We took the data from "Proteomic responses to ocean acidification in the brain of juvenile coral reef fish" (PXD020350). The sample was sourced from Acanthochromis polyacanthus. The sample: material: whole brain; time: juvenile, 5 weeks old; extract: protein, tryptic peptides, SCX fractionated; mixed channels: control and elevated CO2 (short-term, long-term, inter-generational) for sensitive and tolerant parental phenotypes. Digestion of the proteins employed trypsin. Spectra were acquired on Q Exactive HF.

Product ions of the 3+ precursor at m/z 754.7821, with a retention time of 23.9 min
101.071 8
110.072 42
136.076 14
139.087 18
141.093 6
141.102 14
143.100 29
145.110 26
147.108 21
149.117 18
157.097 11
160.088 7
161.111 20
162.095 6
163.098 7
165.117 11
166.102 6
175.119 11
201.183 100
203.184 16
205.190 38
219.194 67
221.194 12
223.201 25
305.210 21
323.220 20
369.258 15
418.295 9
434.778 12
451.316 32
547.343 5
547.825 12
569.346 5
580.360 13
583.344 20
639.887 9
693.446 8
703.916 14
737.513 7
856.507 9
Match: (+304.21)-K(+304.21)MPEAIQYIEK(+304.21)
P(correct): 0.99
Molecular formula: C82[13C]21H172N23[15N]3O27S
Error: +1.0 ppm
Bond coverage: 9 of 10
Residues whose order the peaks leave open: P3-E4
What each peak is: 451.316 y1, 305.210 intact tag, 583.344 b5++, 369.258 b1++, 703.916 b7++, 136.076 imm. Y, 580.360 y2, 547.825 b4++, 434.778 b2++, 639.887 b6++, 856.507 y4, 693.446 y3, 101.071 imm. Q, 737.513 b1